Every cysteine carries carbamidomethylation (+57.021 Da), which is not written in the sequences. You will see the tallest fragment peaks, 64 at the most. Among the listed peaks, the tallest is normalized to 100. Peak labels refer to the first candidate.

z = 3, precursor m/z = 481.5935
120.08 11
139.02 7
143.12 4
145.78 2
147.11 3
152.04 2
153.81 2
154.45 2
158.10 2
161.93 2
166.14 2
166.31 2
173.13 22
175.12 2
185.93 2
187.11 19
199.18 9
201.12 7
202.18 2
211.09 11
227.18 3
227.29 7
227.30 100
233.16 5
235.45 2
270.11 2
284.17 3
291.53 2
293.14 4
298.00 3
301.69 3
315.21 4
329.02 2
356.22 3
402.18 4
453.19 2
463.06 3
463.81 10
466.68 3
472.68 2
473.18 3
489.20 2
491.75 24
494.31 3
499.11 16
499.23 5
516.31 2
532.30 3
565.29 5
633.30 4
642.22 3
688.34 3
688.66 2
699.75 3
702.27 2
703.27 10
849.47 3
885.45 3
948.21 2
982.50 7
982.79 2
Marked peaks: 147.11 -> y1, 284.17 -> y2, 494.31 -> y4, 885.45 -> y7, 982.50 -> y8, 491.75 -> y8^2, 565.29 -> y9^2, 201.12 -> b2, 173.13 -> a2, 489.20 -> int PN(+0.98)FE, 120.08 -> F immonium
Plausible peptides: {"SLIFPN(+0.98)FEPLHK": "95%"}
Matched intensity: 23% | Cleavages seen: 7 of 11 | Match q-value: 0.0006 | Protein's organism: Homo sapiens | Order taken from the database: S1-L2, N6-E8, P9-L10

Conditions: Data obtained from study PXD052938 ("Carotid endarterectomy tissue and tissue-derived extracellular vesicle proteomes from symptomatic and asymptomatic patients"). Taxonomy: Homo sapiens. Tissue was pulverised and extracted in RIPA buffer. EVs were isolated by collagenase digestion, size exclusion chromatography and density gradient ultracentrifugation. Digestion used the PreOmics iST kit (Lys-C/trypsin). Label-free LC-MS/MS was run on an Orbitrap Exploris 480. Enzymatic digestion was performed using trypsin. Measured on Orbitrap Exploris 480 (HCD).